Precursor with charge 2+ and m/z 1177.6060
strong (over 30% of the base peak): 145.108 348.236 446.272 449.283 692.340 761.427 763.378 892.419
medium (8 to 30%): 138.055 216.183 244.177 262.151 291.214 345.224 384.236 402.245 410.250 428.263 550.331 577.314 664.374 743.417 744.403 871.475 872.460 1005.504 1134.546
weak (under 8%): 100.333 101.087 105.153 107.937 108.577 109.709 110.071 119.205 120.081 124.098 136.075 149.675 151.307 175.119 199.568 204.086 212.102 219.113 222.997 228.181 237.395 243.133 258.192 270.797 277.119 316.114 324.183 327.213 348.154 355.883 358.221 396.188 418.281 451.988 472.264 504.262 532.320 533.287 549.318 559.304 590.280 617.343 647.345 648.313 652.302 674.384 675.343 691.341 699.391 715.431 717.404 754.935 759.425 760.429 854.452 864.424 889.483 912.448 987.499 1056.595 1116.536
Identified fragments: 120.081 = Imm-F; 145.108 = tag ion; 212.102 = int(PN); 216.183 = a1; 219.113 = int(FA); 243.133 = int(EL); 244.177 = b1; 277.119 = int(EF); 291.214 = y1; 316.114 = int(DAE); 327.213 = b2-H2O; 345.224 = b2; 348.154 = int(EFA); 348.236 = y2; 418.281 = a3; 428.263 = b3-H2O; 446.272 = b3; 449.283 = y3; 532.320 = y4-H2O; 549.318 = a4; 550.331 = y4; 559.304 = b4-H2O; 577.314 = b4; 647.345 = y5-NH3; 664.374 = y5; 692.340 = b5; 743.417 = y6-H2O; 744.403 = y6-NH3; 761.427 = y6; 763.378 = b6; 864.424 = a7; 871.475 = y7-H2O; 872.460 = y7-NH3; 889.483 = y7; 892.419 = b7; 987.499 = b8-H2O; 1005.504 = b8; 1116.536 = b9-H2O; 1134.546 = b9
Match: [iTRAQ4plex]-VTTMDAELEFAIQPNTTGK[iTRAQ4plex]
Estimated probability: 0.99
Modified residues: an iTRAQ 4-plex tag on the N-terminus and an iTRAQ 4-plex tag on K19
Elemental formula: C97[13C]6H168N24[15N]2O34S
Error: -4.4 ppm
Share of listed intensity explained: 78%
Neutral mass: 2353.197 Da
Residues whose order the peaks leave open: F10-I12

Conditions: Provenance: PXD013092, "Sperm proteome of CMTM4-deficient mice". Derived from Mus musculus. Sample conditions: material: sperm; itraq mix: Cmtm4 knockout and wild type. enzyme=trypsin. The data come from Q Exactive.